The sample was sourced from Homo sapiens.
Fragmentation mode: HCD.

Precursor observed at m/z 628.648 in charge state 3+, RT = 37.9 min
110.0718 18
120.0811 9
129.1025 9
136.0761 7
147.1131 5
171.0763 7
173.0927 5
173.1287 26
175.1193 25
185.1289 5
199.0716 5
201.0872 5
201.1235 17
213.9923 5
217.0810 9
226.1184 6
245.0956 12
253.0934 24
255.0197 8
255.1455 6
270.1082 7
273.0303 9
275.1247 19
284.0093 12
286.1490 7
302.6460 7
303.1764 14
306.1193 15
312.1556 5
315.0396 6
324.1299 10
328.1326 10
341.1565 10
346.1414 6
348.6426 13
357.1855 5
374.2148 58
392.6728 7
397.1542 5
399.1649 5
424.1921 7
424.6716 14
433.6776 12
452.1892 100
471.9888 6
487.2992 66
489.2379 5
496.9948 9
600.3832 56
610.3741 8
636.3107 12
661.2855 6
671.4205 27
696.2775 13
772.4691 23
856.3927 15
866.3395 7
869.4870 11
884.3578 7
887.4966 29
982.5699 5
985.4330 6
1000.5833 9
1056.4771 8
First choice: HDAQPM(+15.99)TSLDTAILAQR [99%]
Chemical formula: C78H130N24O28S | Monoisotopic mass: 1882.9207 Da | Protein: Serine/threonine-protein kinase 40 (STK40, Q8N2I9) | Residues: 415-431 | Taxon: Homo sapiens | Residues the ladder does not order: H1-D2
Peak labels: 110.0718: imm H; 173.0927: int. TA; 173.1287: int. SL-CO; 175.1193: y1; 185.1289: int. AI; 199.0716: int. DT-H2O; 201.1235: int. SL; 217.0810: int. DT; 226.1184: int. QP; 245.0956: int. PM(+15.99); 253.0934: b2; 275.1247: b5^2; 286.1490: y2-NH3; 303.1764: y2; 306.1193: b3-H2O; 324.1299: b3; 328.1326: int. PM(+15.99)T-H2O; 346.1414: int. PM(+15.99)T; 348.6426: b6^2; 357.1855: y3-NH3; 374.2148: y3; 399.1649: b7^2; 424.1921: a4; 433.6776: b8-H2O^2; 452.1892: b4; 487.2992: y4; 600.3832: y5; 661.2855: int. PM(+15.99)TSLD; 671.4205: y6; 696.2775: b6; 772.4691: y7; 866.3395: b8-H2O; 869.4870: y8-H2O; 884.3578: b8; 887.4966: y8; 982.5699: y9-H2O; 1000.5833: y9